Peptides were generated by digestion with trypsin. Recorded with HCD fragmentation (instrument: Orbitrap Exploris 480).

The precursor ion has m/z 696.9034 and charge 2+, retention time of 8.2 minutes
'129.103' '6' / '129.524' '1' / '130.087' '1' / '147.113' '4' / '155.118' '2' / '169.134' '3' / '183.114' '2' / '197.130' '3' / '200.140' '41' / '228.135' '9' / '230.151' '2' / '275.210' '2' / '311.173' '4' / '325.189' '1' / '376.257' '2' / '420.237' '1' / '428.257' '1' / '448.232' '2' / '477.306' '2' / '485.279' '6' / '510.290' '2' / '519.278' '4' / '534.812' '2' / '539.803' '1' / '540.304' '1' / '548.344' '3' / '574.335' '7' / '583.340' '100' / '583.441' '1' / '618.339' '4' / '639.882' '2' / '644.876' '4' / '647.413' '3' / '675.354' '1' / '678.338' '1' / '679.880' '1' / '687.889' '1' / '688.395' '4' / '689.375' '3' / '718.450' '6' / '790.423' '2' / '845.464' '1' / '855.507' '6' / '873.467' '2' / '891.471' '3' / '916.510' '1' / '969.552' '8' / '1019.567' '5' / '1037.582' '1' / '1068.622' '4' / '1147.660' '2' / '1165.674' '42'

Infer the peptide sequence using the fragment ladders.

Taking the precursor at m/z 696.9034 with its charge of 2+, we get a neutral mass of 1391.792 Da.

y series (read from the C-terminus; start 19.018, water plus a proton):
y1 147.113: +128.095 = K
y2 275.210: +128.097 = K
y3 376.257: +101.047 = T
y4 477.306: +101.049 = T
y5 548.344: +71.038 = A
y6 647.413: +99.069 = V
y7 718.450: +71.037 = A
y8 855.507: +137.057 = H
y9 969.552: +114.045 = N
y10 1068.622: +99.070 = V
y11 1165.674: +97.052 = P
Beyond the last y ion, up to the whole peptide (MH+): 227.13 = a gap consistent with A + R, or L/I + N, or Q + V

From the N-terminus, the b series, with one proton (1.007) as its origin:
b2 228.135: +227.128 = a gap consistent with A + R, or L/I + N, or Q + V
b3 325.189: +97.054 = P
b? 675.354: +350.165 = unidentified residues
b? 845.464: +170.110 = a gap consistent with A + V, or G + L/I
b? 916.510: +71.046 = A

What the steps support is [227.128 Da]PVNHAVATTKK; they leave the rest open.

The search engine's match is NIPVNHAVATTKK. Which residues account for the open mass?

NI accounts for the 227.128 gap (calc. 227.127).
Its calculated mass is 1391.788 Da, and the precursor gives 1391.792.

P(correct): 99%
Peak identities: 583.340 -> y11^2+; 1165.674 -> y11; 200.140 -> a2; 228.135 -> b2; 969.552 -> y9; 574.335 -> y11-H2O^2+; 485.279 -> y9^2+; 718.450 -> y7; 855.507 -> y8; 129.103 -> y1-H2O; 618.339 -> int PVNHAV; 688.395 -> precursor-NH3^2+; 311.173 -> int PVN; 1068.622 -> y10; 147.113 -> y1; 548.344 -> y5; 647.413 -> y6; 169.134 -> int PV-CO; 197.130 -> int PV; 1147.660 -> y11-H2O; 639.882 -> y12^2+; 534.812 -> y10^2+; 275.210 -> y2; 448.232 -> int PVNH; 477.306 -> y4; 376.257 -> y3; 230.151 -> int TK; 325.189 -> b3; 845.464 -> b8; 130.087 -> y1-NH3; 428.257 -> y8^2+; 916.510 -> b9; 675.354 -> b6